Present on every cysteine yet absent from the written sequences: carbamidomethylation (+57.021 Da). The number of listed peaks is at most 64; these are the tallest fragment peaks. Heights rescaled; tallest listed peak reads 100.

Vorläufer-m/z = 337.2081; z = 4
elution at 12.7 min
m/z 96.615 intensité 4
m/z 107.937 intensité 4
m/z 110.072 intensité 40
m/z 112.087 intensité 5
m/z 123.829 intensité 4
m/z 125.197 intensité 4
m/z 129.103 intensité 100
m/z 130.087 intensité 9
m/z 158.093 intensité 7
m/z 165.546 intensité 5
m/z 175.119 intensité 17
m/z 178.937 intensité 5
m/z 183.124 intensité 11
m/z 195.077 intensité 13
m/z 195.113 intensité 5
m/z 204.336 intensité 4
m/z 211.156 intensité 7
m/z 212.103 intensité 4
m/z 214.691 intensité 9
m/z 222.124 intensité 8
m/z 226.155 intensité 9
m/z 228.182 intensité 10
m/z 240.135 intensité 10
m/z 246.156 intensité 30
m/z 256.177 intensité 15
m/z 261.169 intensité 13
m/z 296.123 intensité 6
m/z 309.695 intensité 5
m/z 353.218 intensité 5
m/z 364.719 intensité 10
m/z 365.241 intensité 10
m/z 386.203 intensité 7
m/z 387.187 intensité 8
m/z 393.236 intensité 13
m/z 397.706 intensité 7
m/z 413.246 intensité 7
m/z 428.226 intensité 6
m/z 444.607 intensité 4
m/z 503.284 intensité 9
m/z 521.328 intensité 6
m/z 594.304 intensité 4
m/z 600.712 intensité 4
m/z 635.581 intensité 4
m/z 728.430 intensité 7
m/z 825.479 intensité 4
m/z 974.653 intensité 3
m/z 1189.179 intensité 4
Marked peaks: 110.072 = immonium H | 112.087 = immonium R-NH3 | 129.103 = y1-H2O | 130.087 = y1-NH3 | 228.182 = a2 | 256.177 = b2 | 261.169 = b4^2 | 309.695 = b5^2 | 364.719 = y6^2 | 365.241 = a3 | 386.203 = y3-H2O | 387.187 = y3-NH3 | 393.236 = b3 | 413.246 = y7^2 | 503.284 = y4 | 521.328 = b4 | 728.430 = y6 | 825.479 = y7
Proposed peptide: RVHKPPKVQEK (0.99)
Modified residues: none
Chemical formula: C60H104N20O15
Calculated mass: 1344.7990 Da
Intensity explained: 57%
Bonds covered: 5 of 10
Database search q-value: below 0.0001
Source protein: Alpha-actinin-4 (ACTN4, O43707)
Position in protein: 340-350
Species: Homo sapiens
Precursor neutral mass: 1344.803 Da
Residues whose order the peaks leave open: R1-V2, P6-K7, V8-K11

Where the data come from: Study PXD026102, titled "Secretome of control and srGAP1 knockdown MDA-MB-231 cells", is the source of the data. This sample is of Homo sapiens origin. The proteins were cleaved with trypsin. Run on Q Exactive HF.